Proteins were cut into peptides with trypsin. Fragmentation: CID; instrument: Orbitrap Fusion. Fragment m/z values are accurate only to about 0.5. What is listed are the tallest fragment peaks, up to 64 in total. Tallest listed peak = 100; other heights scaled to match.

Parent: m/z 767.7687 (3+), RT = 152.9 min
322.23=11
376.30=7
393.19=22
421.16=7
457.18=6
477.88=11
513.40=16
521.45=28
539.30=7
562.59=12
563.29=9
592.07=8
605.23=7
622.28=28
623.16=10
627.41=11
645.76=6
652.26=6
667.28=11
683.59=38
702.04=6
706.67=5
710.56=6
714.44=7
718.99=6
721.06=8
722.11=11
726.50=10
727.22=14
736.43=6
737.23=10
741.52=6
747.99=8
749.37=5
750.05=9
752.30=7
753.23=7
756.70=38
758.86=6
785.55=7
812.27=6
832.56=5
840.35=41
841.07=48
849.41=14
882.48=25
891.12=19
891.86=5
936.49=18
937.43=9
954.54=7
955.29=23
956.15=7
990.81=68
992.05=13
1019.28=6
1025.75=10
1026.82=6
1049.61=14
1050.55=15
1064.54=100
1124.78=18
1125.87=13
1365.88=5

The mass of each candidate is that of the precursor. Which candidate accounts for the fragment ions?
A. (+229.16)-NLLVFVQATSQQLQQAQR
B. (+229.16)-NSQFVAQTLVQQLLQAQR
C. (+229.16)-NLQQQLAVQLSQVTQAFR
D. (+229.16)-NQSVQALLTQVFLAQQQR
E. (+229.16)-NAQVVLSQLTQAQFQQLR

The answer is C, (+229.16)-NLQQQLAVQLSQVTQAFR.

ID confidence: 0.99
Peak identities: b17 2+ at 1064.54 | b16 2+ at 990.81 | b13 2+ at 840.35 | b10 2+ at 683.59 | y5 at 622.28 | b14-H2O 2+ or b14-NH3 2+ at 882.48 | b15 2+ at 955.29 | y3 at 393.19 | b14 2+ at 891.12 | b8 at 1124.78 | y8 at 936.49 | b7 2+ at 513.40 | y7 at 849.41 | y9 at 1049.61 | b11 2+ at 727.22 | b8 13C at 1125.87 | b6 2+ at 477.88 | y13-H2O 2+ at 722.11 | y2 at 322.23 | y5 13C at 623.16 | y8 13C at 937.43 | y5-NH3 at 605.23 | b6 at 954.54 | b2 at 457.18 | b10 at 1365.88